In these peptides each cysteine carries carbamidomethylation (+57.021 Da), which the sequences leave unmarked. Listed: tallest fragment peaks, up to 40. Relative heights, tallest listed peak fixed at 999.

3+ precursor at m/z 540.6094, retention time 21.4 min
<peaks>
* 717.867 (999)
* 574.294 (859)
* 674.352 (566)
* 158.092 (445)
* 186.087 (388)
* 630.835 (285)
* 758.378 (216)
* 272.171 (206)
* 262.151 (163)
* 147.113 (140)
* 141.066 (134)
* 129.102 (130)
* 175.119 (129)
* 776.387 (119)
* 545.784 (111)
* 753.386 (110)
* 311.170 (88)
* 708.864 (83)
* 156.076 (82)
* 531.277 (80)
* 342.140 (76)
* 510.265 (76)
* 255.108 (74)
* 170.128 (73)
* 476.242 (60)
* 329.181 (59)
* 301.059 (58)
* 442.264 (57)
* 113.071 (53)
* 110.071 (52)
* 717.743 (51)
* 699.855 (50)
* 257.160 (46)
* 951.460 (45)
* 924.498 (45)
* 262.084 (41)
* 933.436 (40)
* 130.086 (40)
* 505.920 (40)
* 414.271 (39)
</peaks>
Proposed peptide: NASSIGASRPGSATSTR (prob. 99%)
PTMs: none; Monoisotopic mass: 1618.8023 Da; Backbone bonds with an ion: 9 of 16; Organism: Marchantia polymorpha; Neutral mass: 1618.806 Da
Ions assigned: 158.092 -> a2, 175.119 -> y1, 186.087 -> b2, 255.108 -> b3-H2O, 329.181 -> SIGA internal, 342.140 -> b4-H2O, 510.265 -> y10^2+, 545.784 -> y11^2+, 574.294 -> y12^2+, 630.835 -> y13^2+, 674.352 -> y14^2+, 708.864 -> y15-H2O^2+, 717.867 -> y15^2+, 753.386 -> y16^2+, 758.378 -> y8-H2O, 776.387 -> y8

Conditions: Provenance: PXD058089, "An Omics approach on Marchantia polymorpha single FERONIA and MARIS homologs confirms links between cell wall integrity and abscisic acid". Derived from Marchantia polymorpha. Experimental condition: run type: fraction series; material: thallus with rhizoids; pooled conditions: Tak-1, Tak-2, Mpfer-1, Mpmri-1; extract: strong cation exchange fractionation; fraction: SCX fraction 7. Enzyme: trypsin. Instrument: Q Exactive Plus; fragmentation: HCD.